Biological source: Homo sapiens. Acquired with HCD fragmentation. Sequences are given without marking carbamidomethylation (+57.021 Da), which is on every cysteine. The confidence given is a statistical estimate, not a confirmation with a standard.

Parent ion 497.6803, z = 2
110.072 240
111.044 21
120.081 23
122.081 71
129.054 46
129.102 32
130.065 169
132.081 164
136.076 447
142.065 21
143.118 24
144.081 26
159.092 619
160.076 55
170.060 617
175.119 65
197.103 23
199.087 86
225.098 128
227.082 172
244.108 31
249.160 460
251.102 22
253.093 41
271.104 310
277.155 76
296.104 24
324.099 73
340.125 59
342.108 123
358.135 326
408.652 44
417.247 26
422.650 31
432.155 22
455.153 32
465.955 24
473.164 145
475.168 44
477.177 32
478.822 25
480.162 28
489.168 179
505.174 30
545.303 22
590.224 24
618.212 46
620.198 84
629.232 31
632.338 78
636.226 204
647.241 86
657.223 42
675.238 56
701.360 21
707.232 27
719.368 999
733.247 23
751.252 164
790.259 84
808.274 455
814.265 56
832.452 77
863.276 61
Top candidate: WGDYDSHD
Chance of being right: 0.99
Other candidates: none
Mods: none
Molecular formula: C43H51N11O17
Monoisotopic mass: 993.3464 Da
Precursor mass error: -0.4 ppm
Cleavages seen: 6 of 7
Source protein: Pre-mRNA-processing-splicing factor 8 (PRPF8, Q6P2Q9)
Location: 1668-1675
Species: Homo sapiens
Measured neutral mass: 993.346 Da
Residues the ladder does not order: H7-D8
Peak assignments: 110.072 -> Imm-H, 136.076 -> Imm-Y, 159.092 -> Imm-W, 197.103 -> int SH-CO, 225.098 -> int SH, 244.108 -> b2, 253.093 -> y2-H2O, 271.104 -> y2, 340.125 -> y3-H2O, 358.135 -> y3, 455.153 -> y4-H2O, 473.164 -> y4, 489.168 -> p-NH3^2, 618.212 -> y5-H2O, 636.226 -> y5, 733.247 -> y6-H2O, 751.252 -> y6, 790.259 -> y7-H2O, 808.274 -> y7